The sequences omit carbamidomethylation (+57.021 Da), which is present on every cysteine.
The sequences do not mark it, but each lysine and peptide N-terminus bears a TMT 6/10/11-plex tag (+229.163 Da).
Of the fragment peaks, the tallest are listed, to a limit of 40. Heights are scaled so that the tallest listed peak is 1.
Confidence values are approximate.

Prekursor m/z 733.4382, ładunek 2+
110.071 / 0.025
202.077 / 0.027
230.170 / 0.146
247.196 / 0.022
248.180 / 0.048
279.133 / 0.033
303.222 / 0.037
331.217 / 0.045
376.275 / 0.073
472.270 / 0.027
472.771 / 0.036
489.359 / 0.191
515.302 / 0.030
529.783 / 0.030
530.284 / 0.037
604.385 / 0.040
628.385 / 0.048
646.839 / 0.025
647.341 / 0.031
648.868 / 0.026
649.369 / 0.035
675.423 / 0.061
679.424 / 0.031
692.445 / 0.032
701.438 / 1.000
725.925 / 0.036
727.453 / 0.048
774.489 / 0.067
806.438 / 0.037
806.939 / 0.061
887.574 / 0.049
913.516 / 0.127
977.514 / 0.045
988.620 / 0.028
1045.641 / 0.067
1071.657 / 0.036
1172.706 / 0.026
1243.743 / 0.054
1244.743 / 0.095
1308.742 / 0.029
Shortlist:
- TM(+15.99)TIVADLK: 0.99
Mods: oxidation on M2
Formula: C59[13C]8H118N12[15N]2O19S
Precursor mass error: -0.6 ppm
Bonds covered: 8 of 8
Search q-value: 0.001
Precursor neutral mass: 1464.862 Da
Residues the ladder does not order: none
Fragment ions: [(230.170, "whole tag"), (303.222, "a1"), (331.217, "b1"), (376.275, "y1"), (489.359, "y2"), (515.302, "b3-CH4SO"), (604.385, "y3"), (628.385, "b4-CH4SO"), (675.423, "y4"), (701.438, "p-CH4SO^2"), (727.453, "b5-CH4SO"), (774.489, "y5"), (887.574, "y6"), (913.516, "b7-CH4SO"), (977.514, "b7"), (988.620, "y7"), (1071.657, "y8-CH4SO")]

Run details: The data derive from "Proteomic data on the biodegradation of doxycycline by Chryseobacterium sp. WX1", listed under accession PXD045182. In terms of species, the sample is from Chryseobacterium sp. P567. The sample: strain: WX1; material: cells; time: 24 h; medium: doxycycline degradation medium. The proteins were cleaved with trypsin. The peptide ions were fragmented by HCD; the mass spectrometer was Orbitrap Exploris 480.